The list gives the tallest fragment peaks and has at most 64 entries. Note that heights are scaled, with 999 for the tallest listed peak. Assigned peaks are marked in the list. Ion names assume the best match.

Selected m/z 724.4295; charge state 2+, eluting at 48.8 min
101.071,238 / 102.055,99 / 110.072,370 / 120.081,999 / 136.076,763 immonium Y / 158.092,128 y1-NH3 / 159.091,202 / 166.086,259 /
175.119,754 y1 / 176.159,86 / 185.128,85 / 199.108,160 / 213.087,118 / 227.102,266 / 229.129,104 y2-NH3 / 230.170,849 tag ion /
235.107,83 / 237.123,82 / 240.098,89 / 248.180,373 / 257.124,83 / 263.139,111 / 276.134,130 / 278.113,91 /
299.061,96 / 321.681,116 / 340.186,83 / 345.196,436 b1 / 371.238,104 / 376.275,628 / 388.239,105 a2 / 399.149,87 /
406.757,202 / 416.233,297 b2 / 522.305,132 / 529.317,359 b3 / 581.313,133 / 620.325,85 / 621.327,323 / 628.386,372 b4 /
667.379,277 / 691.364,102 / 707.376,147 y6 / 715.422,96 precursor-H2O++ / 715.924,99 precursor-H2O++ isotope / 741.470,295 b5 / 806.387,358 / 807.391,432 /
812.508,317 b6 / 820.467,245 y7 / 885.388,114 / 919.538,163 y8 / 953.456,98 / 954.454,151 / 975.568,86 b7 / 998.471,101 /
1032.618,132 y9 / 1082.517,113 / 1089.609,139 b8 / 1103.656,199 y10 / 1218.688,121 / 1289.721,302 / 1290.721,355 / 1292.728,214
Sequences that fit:
* [TMT6plex]-DALVLAYNLAR, probability 99%
Elemental formula: C63[13C]4H111N16[15N]O18; Monoisotopic mass: 1446.8398 Da; Matched intensity: 41%; Backbone bonds with an ion: 9 of 10; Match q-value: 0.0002; Residues the ladder does not order: L9-A10

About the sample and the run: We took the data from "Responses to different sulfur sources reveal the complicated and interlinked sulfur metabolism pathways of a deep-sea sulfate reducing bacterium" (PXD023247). Sample origin: Oceanidesulfovibrio marinus. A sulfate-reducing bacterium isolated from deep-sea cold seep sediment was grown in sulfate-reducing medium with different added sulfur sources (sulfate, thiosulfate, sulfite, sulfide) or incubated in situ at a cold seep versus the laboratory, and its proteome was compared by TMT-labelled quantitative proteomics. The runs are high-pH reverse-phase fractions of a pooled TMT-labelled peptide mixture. Protease: trypsin. Acquisition details: instrument Q Exactive Plus, fragmentation HCD.